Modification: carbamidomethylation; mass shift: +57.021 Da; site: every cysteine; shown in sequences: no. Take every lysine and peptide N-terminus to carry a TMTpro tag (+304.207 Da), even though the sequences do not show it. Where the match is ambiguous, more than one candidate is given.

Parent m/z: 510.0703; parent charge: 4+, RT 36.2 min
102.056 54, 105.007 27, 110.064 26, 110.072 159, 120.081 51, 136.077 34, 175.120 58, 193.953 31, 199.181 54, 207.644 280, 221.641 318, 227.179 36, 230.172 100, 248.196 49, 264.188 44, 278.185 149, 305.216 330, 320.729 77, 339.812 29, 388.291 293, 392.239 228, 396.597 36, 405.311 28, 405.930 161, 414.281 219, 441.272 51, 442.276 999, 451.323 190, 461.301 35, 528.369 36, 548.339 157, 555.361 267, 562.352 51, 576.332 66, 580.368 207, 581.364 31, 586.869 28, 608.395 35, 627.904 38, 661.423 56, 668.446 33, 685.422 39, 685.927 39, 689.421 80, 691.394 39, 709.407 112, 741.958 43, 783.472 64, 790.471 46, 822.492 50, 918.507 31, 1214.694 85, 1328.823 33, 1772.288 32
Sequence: HLIDKLEEK
Confidence in the match: 99%
Alternative assignments: n/a
Precursor mass error: +3.4 ppm
Share of listed intensity explained: 71%
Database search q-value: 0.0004
Protein match: CDK5 and ABL1 enzyme substrate 1 (Cables1, Q9ESJ1)
Position in protein: 519-527
Neutral mass: 2036.252 Da
Assigned peaks: b1 at 442.276, intact tag at 305.216, b1^2+ at 221.641, b2 at 555.361, b4^2+ at 392.239, a1 at 414.281, y2 at 580.368, y1 at 451.323, b5^3+ at 405.930, immonium H at 110.072, internal DK at 548.339, b2^2+ at 278.185, y3 at 709.407, b4 at 783.472, internal IDK at 661.423, immonium E at 102.056, internal LI-CO at 199.181, y2-H2O at 562.352, y4 at 822.492, internal DKLE at 790.471, y7^2+ at 741.958, y6^2+ M+1 at 685.927, y3-H2O at 691.394, y6^2+ at 685.422, y5^2+ at 627.904, internal LI at 227.179, b5^2+ at 608.395, b3 at 668.446

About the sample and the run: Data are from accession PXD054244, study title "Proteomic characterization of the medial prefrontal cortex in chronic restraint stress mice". The sample was taken from Mus musculus. Recorded for this sample: material: medial prefrontal cortex. The proteins underwent trypsin digestion. Mass spectrometer: Orbitrap Fusion Lumos.